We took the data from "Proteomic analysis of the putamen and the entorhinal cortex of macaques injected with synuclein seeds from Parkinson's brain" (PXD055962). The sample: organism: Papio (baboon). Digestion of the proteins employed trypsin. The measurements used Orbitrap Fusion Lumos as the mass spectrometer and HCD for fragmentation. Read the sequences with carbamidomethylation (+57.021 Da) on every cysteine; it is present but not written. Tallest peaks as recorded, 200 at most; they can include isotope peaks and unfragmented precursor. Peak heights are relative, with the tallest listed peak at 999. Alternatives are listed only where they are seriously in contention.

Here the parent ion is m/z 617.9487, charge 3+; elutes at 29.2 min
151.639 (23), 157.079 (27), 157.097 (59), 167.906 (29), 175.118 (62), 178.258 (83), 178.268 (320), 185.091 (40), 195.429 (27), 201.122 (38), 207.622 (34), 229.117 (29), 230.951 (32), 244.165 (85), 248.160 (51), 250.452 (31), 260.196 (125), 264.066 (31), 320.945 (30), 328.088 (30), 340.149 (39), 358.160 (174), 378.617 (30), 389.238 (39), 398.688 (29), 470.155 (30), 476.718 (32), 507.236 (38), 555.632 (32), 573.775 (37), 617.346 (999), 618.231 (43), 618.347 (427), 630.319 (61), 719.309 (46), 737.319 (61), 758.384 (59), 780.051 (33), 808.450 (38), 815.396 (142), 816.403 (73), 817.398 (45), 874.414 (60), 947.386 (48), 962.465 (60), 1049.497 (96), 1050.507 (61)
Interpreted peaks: y2 = 244.165, y8 = 874.414, b6 = 737.319, b6-H2O = 719.309
Candidate sequences:
1. QHLENDPGSGEDTDIPK 60%